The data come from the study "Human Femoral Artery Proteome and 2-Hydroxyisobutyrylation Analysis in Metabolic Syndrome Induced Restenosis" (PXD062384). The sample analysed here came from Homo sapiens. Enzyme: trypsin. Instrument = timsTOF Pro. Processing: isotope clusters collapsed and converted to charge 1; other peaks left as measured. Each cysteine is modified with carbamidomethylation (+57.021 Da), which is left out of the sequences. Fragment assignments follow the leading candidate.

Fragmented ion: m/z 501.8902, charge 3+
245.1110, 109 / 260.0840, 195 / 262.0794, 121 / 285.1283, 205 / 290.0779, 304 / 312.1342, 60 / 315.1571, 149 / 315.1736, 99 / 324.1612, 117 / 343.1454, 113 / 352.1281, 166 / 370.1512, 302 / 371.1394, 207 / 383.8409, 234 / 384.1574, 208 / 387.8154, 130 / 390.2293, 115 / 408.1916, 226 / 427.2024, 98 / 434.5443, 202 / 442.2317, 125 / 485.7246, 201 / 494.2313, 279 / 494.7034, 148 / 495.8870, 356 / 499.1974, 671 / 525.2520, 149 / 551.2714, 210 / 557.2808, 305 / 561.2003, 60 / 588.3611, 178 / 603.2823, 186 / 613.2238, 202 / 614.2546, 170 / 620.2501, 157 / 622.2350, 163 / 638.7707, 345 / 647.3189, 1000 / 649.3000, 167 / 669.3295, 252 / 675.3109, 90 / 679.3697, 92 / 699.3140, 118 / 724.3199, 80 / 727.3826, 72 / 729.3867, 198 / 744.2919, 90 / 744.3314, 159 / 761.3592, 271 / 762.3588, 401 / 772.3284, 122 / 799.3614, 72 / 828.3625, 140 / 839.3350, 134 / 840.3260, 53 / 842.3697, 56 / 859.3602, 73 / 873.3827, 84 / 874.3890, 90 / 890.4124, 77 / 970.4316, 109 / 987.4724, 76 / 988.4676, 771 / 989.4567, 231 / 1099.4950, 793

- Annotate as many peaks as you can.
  {"y3 +KDK": 390.2293, "y5 +PC": 647.3189, "y5++": 324.1612, "y6 +N": 761.3592, "y7 +E": 890.4124, "y8 +P": 987.4724, "y8++": 494.2313, "y10++ +CE": 638.7707, "b5": 614.2546, "y2-NH3": 245.1110, "y5-H2O++": 315.1571, "y6-NH3": 744.3314, "y7-NH3": 873.3827, "y8-NH3": 970.4316, "y8-NH3++": 485.7246, "b3-H2O": 370.1512, "b3-NH3": 371.1394, "b4-H2O": 499.1974, "b7-H2O": 839.3350, "b7-NH3": 840.3260, "p-H2O+++": 495.8870, "y7-NH3 13C": 874.3890}

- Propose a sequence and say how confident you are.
  QVCEPENPCKDK (very strong)

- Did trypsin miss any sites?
  1, namely after K10.